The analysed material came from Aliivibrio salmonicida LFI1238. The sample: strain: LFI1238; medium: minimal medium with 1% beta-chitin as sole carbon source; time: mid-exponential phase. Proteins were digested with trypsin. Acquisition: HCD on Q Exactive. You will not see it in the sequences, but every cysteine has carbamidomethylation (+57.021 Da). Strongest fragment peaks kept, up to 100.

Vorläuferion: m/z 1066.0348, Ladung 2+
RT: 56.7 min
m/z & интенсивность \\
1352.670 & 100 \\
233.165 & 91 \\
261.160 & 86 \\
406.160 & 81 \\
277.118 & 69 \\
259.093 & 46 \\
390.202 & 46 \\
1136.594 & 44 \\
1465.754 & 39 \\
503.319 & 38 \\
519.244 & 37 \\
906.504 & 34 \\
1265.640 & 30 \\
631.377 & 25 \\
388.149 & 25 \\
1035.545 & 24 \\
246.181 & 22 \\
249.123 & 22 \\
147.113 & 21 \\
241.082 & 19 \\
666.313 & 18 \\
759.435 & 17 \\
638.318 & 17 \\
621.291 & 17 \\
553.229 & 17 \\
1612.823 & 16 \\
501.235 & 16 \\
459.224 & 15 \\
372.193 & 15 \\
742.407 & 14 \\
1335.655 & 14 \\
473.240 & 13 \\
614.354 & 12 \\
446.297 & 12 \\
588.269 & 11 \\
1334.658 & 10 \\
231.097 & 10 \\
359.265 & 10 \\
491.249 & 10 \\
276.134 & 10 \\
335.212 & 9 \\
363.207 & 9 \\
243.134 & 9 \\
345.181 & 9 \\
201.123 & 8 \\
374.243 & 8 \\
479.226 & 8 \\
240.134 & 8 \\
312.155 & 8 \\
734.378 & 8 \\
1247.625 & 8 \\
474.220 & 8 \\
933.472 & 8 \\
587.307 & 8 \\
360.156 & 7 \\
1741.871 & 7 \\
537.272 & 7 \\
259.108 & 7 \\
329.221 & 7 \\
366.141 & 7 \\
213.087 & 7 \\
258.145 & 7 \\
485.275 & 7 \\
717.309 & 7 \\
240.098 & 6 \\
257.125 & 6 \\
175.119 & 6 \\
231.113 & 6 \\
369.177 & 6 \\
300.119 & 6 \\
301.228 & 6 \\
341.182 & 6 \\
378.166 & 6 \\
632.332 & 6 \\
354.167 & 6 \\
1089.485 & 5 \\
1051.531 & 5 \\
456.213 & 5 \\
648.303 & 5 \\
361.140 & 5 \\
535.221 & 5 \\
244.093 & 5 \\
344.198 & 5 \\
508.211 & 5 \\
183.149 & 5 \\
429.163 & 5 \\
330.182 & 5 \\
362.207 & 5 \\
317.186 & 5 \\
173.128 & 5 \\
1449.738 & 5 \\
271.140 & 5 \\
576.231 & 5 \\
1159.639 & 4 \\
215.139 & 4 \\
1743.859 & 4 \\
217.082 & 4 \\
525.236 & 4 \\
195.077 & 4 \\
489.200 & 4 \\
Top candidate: LFEEFLSETEFQQGSIVK
Probability correct: 0.99
Modifications: none; Elemental formula: C98H147N21O32; Share of listed intensity explained: 78%; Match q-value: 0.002; Source protein: 30S ribosomal protein S1 (rpsA, B6EIY0); Residues: 8-25; Peptide ends: one end was not made by the enzyme; Order not shown by the fragments: L1-F2
Labelled peaks: 147.113 (y1) | 173.128 (internal-LS-CO) | 201.123 (internal-LS) | 213.087 (internal-ET-H2O) | 217.082 (internal-SE) | 231.097 (internal-ET) | 233.165 (a2) | 240.134 (internal-GSI-H2O) | 241.082 (internal-EE-H2O) | 246.181 (y2) | 249.123 (internal-FE-CO) | 257.125 (internal-QQ) | 258.145 (internal-GSI) | 259.093 (internal-EE) | 259.108 (internal-FE-H2O) | 261.160 (b2) | 276.134 (internal-FQ) | 277.118 (internal-FE) | 359.265 (y3) | 360.156 (internal-TEF-H2O) | 362.207 (a3) | 372.193 (b3-H2O) | 378.166 (internal-TEF) | 388.149 (internal-FEE-H2O) | 390.202 (b3) | 406.160 (internal-FEE) | 446.297 (y4) | 491.249 (a4) | 501.235 (b4-H2O) | 503.319 (y5) | 519.244 (b4) | 553.229 (internal-FEEF) | 614.354 (y6-NH3) | 631.377 (y6) | 638.318 (a5) | 648.303 (b5-H2O) | 666.313 (b5) | 742.407 (y7-NH3) | 759.435 (y7) | 906.504 (y8) | 1035.545 (y9) | 1136.594 (y10) | 1247.625 (y11-H2O) | 1265.640 (y11) | 1334.658 (y12-H2O) | 1335.655 (y12-H2O 13C) | 1352.670 (y12) | 1465.754 (y13) | 1612.823 (y14) | 1741.871 (y15)